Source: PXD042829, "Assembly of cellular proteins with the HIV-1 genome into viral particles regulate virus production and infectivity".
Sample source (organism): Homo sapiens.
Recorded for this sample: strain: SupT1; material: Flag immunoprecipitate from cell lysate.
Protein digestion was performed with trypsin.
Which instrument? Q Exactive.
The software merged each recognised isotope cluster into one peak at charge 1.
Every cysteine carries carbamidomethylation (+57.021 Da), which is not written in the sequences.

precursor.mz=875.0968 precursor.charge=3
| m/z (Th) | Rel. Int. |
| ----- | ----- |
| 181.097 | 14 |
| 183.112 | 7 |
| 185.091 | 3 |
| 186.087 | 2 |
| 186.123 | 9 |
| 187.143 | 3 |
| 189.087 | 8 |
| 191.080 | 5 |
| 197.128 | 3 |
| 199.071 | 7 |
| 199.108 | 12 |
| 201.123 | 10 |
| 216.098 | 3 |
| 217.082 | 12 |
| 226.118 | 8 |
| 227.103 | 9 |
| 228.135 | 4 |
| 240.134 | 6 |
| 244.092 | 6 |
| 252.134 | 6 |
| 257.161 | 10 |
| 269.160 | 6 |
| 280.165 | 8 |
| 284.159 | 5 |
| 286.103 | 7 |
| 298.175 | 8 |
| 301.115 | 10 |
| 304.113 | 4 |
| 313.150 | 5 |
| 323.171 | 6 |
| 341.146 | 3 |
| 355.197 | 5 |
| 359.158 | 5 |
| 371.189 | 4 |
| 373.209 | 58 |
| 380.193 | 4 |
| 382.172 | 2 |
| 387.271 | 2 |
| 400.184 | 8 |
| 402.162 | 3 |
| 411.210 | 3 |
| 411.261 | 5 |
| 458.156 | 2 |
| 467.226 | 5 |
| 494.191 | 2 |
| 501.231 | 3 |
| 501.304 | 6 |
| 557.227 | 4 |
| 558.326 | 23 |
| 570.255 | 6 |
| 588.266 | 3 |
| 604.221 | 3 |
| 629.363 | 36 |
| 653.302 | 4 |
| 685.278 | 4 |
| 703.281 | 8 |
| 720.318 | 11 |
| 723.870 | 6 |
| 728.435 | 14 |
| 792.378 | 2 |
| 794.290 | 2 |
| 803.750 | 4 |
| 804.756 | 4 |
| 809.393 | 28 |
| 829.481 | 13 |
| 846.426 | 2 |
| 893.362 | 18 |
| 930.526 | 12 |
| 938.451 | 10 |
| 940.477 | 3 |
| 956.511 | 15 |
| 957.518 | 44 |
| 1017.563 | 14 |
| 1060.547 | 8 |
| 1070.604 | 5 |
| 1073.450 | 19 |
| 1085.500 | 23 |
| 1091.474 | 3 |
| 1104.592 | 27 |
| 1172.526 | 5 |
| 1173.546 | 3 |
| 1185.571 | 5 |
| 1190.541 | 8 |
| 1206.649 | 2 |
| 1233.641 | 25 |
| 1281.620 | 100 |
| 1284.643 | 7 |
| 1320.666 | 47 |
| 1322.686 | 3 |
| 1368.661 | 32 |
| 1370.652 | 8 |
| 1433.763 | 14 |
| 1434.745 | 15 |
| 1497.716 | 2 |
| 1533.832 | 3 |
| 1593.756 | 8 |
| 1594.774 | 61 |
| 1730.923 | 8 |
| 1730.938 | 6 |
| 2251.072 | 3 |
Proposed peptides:
1) VGAGDTSDW(kyn)PTVLSESSTTVAGKPEK: high
PTMs: oxidation to kynurenine on W9; Theoretical neutral mass: 2622.2661 Da; Precursor mass error: +1.0 ppm; Intensity explained: 42%; Bond coverage: 18 of 25; Protein's organism: Homo sapiens; Neutral mass: 2622.269 Da; Residues whose order the peaks leave open: V1-A3, G4-D5, D8-W9, P10-T11, P24-K26
Identified fragments:
  186.087 internal GAG
  228.135 b3
  244.092 internal AGD
  257.161 internal AGK
  280.165 internal PTV-H2O
  286.103 internal DTS-H2O
  298.175 internal PTV
  301.115 internal GAGD
  304.113 internal DTS
  355.197 y3-H2O
  373.209 y3
  382.172 b5-H2O
  400.184 b5
  411.261 internal PTVL
  494.191 internal TSDW(kyn)
  501.231 b6
  501.304 y4
  558.326 y5
  570.255 b7-H2O
  588.266 b7
  629.363 y6
  685.278 b8-H2O
  728.435 y7
  829.481 y8
  893.362 b9
  930.526 y9
  1017.563 y10
  1073.450 b11-H2O
  1091.474 b11
  1104.592 y11
  1172.526 b12-H2O
  1190.541 b12
  1233.641 y12
  1320.666 y13
  1433.763 y14
  1730.923 y17
  2251.072 b23